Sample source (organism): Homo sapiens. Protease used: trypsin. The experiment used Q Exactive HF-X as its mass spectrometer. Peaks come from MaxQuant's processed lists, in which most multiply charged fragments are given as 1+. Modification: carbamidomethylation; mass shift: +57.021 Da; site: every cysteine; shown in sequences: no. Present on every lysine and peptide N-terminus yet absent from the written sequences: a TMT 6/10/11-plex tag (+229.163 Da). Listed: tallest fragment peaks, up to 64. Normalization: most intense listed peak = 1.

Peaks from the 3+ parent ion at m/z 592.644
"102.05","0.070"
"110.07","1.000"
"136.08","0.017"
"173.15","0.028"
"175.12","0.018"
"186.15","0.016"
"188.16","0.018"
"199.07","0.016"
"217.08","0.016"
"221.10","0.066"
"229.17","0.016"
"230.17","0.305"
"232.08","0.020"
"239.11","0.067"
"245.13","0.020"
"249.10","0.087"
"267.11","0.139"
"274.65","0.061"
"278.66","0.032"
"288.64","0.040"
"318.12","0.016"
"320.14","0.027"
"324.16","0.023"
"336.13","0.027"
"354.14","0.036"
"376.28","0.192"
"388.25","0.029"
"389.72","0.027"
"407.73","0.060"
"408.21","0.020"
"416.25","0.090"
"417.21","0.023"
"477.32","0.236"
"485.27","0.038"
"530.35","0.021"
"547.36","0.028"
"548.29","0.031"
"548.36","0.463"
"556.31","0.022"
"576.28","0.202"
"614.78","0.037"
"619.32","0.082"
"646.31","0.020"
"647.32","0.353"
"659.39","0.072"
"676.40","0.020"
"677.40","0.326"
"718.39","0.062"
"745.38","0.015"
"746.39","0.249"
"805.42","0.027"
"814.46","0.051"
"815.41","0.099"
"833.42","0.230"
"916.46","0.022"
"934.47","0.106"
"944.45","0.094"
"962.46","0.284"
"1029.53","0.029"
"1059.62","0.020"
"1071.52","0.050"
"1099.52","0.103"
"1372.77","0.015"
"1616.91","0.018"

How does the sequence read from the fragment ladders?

Precursor m/z = 592.644, charge = 3+, neutral mass = 1774.910 Da.

y fragments, read from the C-terminus, starting with one water and one proton (19.018):
y1 376.28: +357.26 = K(+229.16)
y2 477.32: +101.04 = T
y3 548.36: +71.04 = A
y4 677.40: +129.04 = E
y5 814.46: +137.06 = H
Last y ion to whole peptide (MH+): 961.46 = an open gap

From the N-terminus, the b series, with one proton (1.007) as its origin:
b1 416.25: +415.24 = W with the terminal +229.16
b2 576.28: +160.03 = C(+57.02)
b3 647.32: +71.04 = A
b4 746.39: +99.07 = V
b5 833.42: +87.03 = S
b6 962.46: +129.04 = E
b7 1099.52: +137.06 = H

The spectrum is assigned to WCAVSEHEATK, calculated mass 1774.908 Da.

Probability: 0.99
Assignments:
376.28 → y(1)
477.32 → y(2)
548.36 → y(3)
677.40 → y(4)
814.46 → y(5)
407.73 → y(5)++
416.25 → b(1)
576.28 → b(2)
647.32 → b(3)
746.39 → b(4)
833.42 → b(5)
962.46 → b(6)
1099.52 → b(7)
614.78 → b(8)++
530.35 → y(3)-H2O
659.39 → y(4)-H2O
815.41 → b(5)-H2O
944.45 → b(6)-H2O
388.25 → a(1)
548.29 → a(2)
619.32 → a(3)
718.39 → a(4)
805.42 → a(5)
934.47 → a(6)
1071.52 → a(7)
199.07 → internal SE-H2O
217.08 → internal SE
232.08 → internal CA
239.11 → internal EH-CO
249.10 → internal EH-H2O
267.11 → internal EH
336.13 → internal SEH-H2O
354.14 → internal SEH
102.05 → immonium E
110.07 → immonium H
230.17 → whole tag